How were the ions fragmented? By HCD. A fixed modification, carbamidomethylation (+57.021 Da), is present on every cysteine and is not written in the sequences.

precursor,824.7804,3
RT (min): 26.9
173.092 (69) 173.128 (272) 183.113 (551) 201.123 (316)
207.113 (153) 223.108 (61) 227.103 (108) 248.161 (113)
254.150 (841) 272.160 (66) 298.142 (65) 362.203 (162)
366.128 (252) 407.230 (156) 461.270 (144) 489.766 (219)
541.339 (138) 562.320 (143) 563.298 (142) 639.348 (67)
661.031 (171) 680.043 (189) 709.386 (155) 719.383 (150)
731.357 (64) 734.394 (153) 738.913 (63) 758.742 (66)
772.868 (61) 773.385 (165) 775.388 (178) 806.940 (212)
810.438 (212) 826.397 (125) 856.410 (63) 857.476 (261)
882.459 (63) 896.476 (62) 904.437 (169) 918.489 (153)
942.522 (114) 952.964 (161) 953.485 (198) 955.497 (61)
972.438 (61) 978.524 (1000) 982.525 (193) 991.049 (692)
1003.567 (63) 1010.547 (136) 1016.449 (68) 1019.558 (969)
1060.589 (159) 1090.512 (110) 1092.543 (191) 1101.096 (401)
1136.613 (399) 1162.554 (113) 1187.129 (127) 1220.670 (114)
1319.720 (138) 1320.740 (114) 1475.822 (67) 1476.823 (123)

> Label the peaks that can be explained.
248.161 = y2, 362.203 = y3, 461.270 = y4, 562.320 = y5, 709.386 = y6, 810.438 = y7, 978.524 = y9, 489.766 = y9^2, 1220.670 = y11, 1319.720 = y12, 1475.822 = y14, 806.940 = y15^2, 857.476 = y16^2, 942.522 = y18^2, 991.049 = y19^2, 1019.558 = y20^2, 1101.096 = y21^2, 734.394 = y21^3, 1136.613 = y22^2, 1187.129 = y23^2, 201.123 = b2, 272.160 = b3, 173.092 = y3-17^2, 982.525 = y19-17^2, 1010.547 = y20-18^2, 183.113 = b2-18, 254.150 = b3-18, 173.128 = a2

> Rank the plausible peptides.
VTAYGPGLTHGVVNKPATFTVNTK [secure]